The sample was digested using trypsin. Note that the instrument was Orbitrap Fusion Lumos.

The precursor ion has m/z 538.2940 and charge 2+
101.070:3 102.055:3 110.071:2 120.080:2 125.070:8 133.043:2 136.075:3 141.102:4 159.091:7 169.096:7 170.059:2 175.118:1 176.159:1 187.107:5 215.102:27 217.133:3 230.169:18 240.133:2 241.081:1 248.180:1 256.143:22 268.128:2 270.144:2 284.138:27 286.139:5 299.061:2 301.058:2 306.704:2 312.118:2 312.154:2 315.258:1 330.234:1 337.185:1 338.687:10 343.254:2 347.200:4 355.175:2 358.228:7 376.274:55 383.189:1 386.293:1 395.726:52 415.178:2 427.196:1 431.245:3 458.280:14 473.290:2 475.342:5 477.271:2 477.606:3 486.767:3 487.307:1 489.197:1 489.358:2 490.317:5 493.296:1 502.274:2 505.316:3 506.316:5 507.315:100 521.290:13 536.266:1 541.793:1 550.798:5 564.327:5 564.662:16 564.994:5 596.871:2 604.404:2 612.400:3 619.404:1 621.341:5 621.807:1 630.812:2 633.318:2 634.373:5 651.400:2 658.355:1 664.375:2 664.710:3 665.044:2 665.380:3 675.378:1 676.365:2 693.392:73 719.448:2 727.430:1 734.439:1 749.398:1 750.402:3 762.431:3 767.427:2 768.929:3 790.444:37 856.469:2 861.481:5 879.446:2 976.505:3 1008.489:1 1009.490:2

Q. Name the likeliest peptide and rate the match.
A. VDAPWMK[TMT6plex] (very high, 99%)

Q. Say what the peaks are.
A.
141.102 internal AP-CO
159.091 imm W
169.096 internal AP
187.107 a2+
215.102 b2+
230.169 tag ion
256.143 internal PW-CO
268.128 b3-H2O+
284.138 internal PW
286.139 b3+
355.175 internal APW
376.274 y1+
383.189 b4+
395.726 y4++
415.178 internal PWM
431.245 y5++
507.315 y2+
675.378 y3-H2O+
676.365 y3-NH3+
693.392 y3+
790.444 y4+
861.481 y5+
976.505 y6+

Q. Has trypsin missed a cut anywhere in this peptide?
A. No site was missed.